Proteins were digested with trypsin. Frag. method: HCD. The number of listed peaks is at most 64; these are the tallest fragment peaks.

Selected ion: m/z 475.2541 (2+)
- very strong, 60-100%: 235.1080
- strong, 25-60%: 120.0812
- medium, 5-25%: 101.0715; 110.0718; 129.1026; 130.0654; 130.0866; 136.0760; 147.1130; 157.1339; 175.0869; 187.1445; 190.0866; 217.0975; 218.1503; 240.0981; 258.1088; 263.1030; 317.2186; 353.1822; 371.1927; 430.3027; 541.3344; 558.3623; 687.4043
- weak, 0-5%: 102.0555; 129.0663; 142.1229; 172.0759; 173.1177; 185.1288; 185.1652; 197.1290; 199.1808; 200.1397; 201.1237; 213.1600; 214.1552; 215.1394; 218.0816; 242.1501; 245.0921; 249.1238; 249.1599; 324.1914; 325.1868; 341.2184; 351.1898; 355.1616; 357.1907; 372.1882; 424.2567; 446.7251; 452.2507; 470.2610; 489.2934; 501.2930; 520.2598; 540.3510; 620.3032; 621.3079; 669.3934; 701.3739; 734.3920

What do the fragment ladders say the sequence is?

The precursor, m/z 475.2541 with charge state 2+, has neutral mass 948.494 Da.

y series | from C-terminus | start H2O + H+ (19.018):
y1 147.1130: +128.0952 = K
y2 218.1503: +71.0373 = A
y3 317.2186: +99.0683 = V
y4 430.3027: +113.0841 = L/I
y5 558.3623: +128.0596 = Q
y6 687.4043: +129.0420 = E
Remaining mass between the last y ion and MH+: 262.10 = tentatively D + F, or M + M, order unknown

Combined: [262.10]EQLVAK. These steps give only the mass of each gap. Leu and Ile weigh the same, so both are written L.

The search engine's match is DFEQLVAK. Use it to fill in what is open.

- DF: calculated 262.095, observed 262.10
Its calculated mass is 948.492 Da, and the precursor gives 948.494.

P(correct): 0.99
Marked peaks: 101.07 (imm. Q), 102.06 (imm. E), 120.08 (imm. F), 129.10 (y1-H2O), 130.09 (y1-NH3), 147.11 (y1), 185.17 (int. LV-CO), 200.14 (y2-H2O), 201.12 (y2-NH3), 213.16 (int. LV), 214.16 (int. QL-CO), 218.15 (y2), 235.11 (a2), 240.10 (int. EQ-H2O), 242.15 (int. QL), 245.09 (b2-H2O), 258.11 (int. EQ), 263.10 (b2), 317.22 (y3), 341.22 (int. QLV), 353.18 (int. EQL-H2O), 371.19 (int. EQL), 430.30 (y4), 470.26 (int. EQLV), 541.33 (y5-NH3), 558.36 (y5), 669.39 (y6-H2O), 687.40 (y6)